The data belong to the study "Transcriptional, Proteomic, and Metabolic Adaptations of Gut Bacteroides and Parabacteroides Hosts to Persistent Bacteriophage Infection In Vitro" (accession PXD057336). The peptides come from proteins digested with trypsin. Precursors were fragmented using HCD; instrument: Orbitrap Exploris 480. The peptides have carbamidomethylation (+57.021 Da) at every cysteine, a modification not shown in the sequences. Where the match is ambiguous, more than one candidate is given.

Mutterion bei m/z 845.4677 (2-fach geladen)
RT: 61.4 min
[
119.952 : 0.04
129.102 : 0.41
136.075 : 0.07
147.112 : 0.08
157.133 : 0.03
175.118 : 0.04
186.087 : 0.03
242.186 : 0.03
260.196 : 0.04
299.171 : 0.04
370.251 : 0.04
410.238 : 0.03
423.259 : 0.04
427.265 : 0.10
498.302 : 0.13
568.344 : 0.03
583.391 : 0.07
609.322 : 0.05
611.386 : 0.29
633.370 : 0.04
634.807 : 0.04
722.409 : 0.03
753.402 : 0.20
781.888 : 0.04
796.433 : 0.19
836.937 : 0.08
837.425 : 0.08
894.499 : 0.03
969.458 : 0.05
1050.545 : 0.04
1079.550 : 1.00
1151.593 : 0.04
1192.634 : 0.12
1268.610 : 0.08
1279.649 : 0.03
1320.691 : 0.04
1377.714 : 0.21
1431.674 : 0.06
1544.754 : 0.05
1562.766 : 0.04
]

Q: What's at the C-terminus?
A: R, that is, arginine.

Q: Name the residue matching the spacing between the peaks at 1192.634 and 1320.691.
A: Observed difference: 128.057. Matching residue: glutamine (Q). Residue mass: 128.059.

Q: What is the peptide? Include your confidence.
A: ALKGQIPADYPYVVR, high, 99%

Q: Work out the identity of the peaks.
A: {"immonium Y": 136.075, "a2": 157.133, "y1": 175.118, "int. GQ": 186.087, "int. LK": 242.186, "int. GQI": 299.171, "int. QIPA": 410.238, "int. LKGQ": 427.265, "b5": 498.302, "a6": 583.391, "b6": 611.386, "y5": 633.370, "y13²⁺": 753.402, "y6": 796.433, "b9": 894.499, "y9": 1079.550, "y10": 1192.634, "y11": 1320.691, "y12": 1377.714}
Likely co-fragmented peptide: KGPEQTAQEIGEYLK/2 at m/z 845.93, with y1 147.112, y2 260.196, y3 423.259, y5 609.322, y6 722.409, b9 969.458, y9 1050.545, y10 1151.593, b12 1268.610, y11 1279.649, b13 1431.674, b14 1544.754, y14 1562.766